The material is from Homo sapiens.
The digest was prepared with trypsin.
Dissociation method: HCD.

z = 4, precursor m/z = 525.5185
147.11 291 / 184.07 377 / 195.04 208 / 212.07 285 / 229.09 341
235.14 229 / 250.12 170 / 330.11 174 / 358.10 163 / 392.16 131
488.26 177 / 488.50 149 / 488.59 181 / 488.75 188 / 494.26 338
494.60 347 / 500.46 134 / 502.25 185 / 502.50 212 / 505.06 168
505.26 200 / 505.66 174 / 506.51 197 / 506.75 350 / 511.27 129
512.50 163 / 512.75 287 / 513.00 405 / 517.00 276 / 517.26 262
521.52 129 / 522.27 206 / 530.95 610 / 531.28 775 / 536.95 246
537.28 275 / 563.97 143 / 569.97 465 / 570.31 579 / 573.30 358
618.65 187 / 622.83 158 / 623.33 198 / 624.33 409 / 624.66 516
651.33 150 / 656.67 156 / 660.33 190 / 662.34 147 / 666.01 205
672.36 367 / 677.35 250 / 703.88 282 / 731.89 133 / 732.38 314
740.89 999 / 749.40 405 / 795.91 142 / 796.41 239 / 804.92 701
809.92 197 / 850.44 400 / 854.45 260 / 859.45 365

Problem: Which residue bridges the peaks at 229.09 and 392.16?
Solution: The spacing of 163.07 matches tyrosine (Y), whose residue mass is 163.06.

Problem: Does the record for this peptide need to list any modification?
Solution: Negative.

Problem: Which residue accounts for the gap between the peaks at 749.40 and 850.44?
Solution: It works out to 101.04, which fits threonine (T) (residue mass 101.05).

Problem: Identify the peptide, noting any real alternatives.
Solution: NNYVQHVRTHTGERPYK [confident]

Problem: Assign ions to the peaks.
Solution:
m/z 740.89: y12 2+
m/z 804.92: y13 2+
m/z 570.31: y14 3+ isotope
m/z 624.66: y15 3+ isotope
m/z 569.97: y14 3+
m/z 624.33: y15 3+
m/z 749.40: y6
m/z 850.44: y7
m/z 672.36: y11 2+
m/z 229.09: b2
m/z 147.11: y1
m/z 212.07: b2-NH3
m/z 537.28: y13 3+ isotope
m/z 854.45: y14 2+
m/z 536.95: y13 3+
m/z 796.41: y13-NH3 2+
m/z 623.33: y10 2+ isotope
m/z 622.83: y10 2+
m/z 662.34: y16 3+
m/z 795.91: y13-H2O 2+
m/z 731.89: y12-H2O 2+
m/z 392.16: b3

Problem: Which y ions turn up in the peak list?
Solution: y1, y6, y7, y10, y11, y12, y13, y14, y15 and y16.

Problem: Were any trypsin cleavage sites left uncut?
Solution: Total missed: 1 (after R8).